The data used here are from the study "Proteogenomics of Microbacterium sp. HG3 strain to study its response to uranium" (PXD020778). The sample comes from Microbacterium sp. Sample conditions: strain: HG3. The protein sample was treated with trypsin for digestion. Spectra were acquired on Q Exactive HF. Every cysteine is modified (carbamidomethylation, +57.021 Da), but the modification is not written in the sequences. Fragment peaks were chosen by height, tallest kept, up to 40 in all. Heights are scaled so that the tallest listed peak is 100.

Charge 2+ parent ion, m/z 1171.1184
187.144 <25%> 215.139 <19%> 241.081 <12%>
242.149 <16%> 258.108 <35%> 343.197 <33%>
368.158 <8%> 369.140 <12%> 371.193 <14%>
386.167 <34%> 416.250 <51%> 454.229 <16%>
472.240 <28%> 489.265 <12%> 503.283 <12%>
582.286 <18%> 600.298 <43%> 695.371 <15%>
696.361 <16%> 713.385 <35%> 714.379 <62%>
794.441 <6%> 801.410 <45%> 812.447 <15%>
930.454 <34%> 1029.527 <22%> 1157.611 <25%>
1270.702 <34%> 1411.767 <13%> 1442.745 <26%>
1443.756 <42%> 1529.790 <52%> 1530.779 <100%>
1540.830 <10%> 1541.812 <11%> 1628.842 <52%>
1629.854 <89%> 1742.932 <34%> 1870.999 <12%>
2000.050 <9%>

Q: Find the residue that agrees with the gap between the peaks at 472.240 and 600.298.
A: Observed difference: 128.058. Matching residue: glutamine (Q). Residue mass: 128.059.

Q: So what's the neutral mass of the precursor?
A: 2340.222 Da, where the mass equals 2 times (m/z − 1.00728).

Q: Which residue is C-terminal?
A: K = lysine.

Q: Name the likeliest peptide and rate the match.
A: TLQEQIVSGDIKVESPNSPTAK
Reliability: 0.99

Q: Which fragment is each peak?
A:
m/z 416.25: y4
m/z 503.28: y5
m/z 714.38: y7
m/z 801.41: y8
m/z 930.45: y9
m/z 1029.53: y10
m/z 1157.61: y11
m/z 1270.70: y12
m/z 1442.75: y14
m/z 1529.79: y15
m/z 1628.84: y16
m/z 215.14: b2
m/z 343.20: b3
m/z 472.24: b4
m/z 600.30: b5
m/z 713.39: b6
m/z 812.45: b7
m/z 1411.77: b13
m/z 1540.83: b14
m/z 454.23: b4-18
m/z 582.29: b5-18
m/z 695.37: b6-18
m/z 696.36: b6-17
m/z 794.44: b7-18
m/z 187.14: a2
m/z 242.15: LQ internal
m/z 258.11: QE internal
m/z 368.16: QEQ-18 internal
m/z 371.19: LQE internal
m/z 386.17: QEQ internal
m/z 1443.76: y14 13C
m/z 1629.85: y16 13C